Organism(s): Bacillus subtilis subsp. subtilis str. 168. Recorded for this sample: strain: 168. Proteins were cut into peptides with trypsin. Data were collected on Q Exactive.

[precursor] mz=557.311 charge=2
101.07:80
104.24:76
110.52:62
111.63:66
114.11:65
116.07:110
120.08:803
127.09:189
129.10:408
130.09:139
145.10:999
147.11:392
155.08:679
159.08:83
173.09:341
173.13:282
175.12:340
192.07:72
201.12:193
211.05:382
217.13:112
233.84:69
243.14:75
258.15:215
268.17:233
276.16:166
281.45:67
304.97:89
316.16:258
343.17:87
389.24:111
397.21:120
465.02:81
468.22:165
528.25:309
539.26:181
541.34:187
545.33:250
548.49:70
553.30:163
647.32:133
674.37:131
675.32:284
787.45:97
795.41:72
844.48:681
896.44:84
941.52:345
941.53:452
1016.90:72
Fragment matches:
m/z 147.11: y1 +K
m/z 276.16: y2 +E
m/z 389.24: y3 +L
m/z 545.33: y5 +GV
m/z 674.37: y6 +E
m/z 787.45: y7 +L
m/z 844.48: y8 +G
m/z 941.53: y9 +P
m/z 173.09: b2 +TA
m/z 129.10: y1-H2O
m/z 130.09: y1-NH3
m/z 258.15: y2-H2O
m/z 155.08: b2-H2O
m/z 145.10: a2
m/z 268.17: PGL internal
m/z 397.21: PGLE internal
m/z 553.30: PGLEGV internal
Best candidate: TAPGLEGVLEK [high]
Mods: none
Molecular formula: C49H84N12O17
Theoretical neutral mass: 1112.6077 Da
Cleavages seen: 8 of 10
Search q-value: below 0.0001
Protein match: DNA polymerase III subunit tau (dnaX, P09122)
Residues: 297-307
Measured neutral mass: 1112.607 Da